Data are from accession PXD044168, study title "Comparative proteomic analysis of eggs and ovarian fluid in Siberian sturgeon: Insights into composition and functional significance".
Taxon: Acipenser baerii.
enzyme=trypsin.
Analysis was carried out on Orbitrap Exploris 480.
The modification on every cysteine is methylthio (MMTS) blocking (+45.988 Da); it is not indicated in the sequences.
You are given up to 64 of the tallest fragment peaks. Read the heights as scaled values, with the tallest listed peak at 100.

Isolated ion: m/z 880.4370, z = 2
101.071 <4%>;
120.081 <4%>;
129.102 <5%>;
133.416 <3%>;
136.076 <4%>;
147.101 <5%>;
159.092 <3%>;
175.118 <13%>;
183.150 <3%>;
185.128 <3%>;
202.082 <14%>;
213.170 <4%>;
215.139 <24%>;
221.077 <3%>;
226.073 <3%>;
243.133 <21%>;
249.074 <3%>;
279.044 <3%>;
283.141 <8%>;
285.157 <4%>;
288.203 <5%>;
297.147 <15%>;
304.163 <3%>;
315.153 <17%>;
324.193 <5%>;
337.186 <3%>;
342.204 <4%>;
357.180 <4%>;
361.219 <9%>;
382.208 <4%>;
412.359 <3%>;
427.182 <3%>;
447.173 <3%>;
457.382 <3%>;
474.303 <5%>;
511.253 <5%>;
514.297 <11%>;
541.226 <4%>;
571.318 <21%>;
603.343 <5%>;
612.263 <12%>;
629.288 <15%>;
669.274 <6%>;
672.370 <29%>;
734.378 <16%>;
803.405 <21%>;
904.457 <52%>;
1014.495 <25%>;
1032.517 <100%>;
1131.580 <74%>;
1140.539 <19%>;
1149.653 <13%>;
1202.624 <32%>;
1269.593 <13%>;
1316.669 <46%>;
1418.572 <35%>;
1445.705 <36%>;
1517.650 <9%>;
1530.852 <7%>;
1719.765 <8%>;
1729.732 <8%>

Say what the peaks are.
y9 (1032.517), y10 (1131.580), y8 (904.457), y12 (1316.669), y13 (1445.705), y11 (1202.624), y6 (672.370), y9-H2O (1014.495), y5 (571.318), y7 (803.405), b6 (629.288), b2 (202.082), y1 (175.118), b6-NH3 (612.263), y4 (514.297), imm(Q) (101.071), internal-NAV (285.157), internal-IEN (357.180), b5-NH3 (541.226), y2 (304.163), b4-NH3 (427.182)

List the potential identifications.
NSIENAVQTMTGPLER
Estimated probability: 99%
Runners-up: nothing close
Likely co-fragmented peptide: EIVCEENYMEISVR (2+, m/z 880.39): b2 (243.133), b3 (342.204), y3 (361.219), y4 (474.303), y5 (603.343), y9 (1140.539), y11 (1418.572), y12 (1517.650)